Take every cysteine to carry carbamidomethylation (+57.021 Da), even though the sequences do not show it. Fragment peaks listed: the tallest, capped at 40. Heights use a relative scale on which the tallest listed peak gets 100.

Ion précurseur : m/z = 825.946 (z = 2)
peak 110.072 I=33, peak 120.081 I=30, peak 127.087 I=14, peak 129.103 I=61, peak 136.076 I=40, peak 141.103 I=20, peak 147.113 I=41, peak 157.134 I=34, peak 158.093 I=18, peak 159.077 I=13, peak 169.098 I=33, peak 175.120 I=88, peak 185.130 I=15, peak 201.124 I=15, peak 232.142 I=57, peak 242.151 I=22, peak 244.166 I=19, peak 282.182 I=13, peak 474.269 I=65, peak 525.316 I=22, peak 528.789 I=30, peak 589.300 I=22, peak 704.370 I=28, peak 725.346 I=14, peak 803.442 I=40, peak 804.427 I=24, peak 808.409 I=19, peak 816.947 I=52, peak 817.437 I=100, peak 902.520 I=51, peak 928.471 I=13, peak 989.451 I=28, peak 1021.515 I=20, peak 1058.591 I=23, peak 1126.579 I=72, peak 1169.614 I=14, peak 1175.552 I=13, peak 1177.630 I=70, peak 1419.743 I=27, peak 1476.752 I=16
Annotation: a2 141.103; y1-NH3 158.093; b2 169.098; y1 175.120; internal-LS 201.124; y2 232.142; b3 282.182; y4 474.269; b5 525.316; y5 589.300; b8-NH3 803.442; prec-H2O^2+ 816.947; prec-NH3^2+ 817.437; y8 928.471; y10 1126.579; b11 1177.630; b13 1419.743
Potential peptides: {"APLSRPTPLEDLEGR": "secure, 99%"}
Modifications: none | Elemental formula: C71H119N21O24 | Backbone bonds with an ion: 8 of 14 | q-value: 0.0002 | Protein: Envoplakin (EVPL, Q92817) | Observed mass: 1649.877 Da

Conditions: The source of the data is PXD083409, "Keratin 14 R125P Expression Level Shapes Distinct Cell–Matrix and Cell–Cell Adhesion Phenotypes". Derived from Homo sapiens. Experimental condition: material: integrin adhesion complexes from keratinocytes; time: 72 h culture; extract: DTBP-crosslinked integrin adhesion complex isolation, in-gel trypsin digestion. Digest: trypsin. Instrument: Q Exactive HF.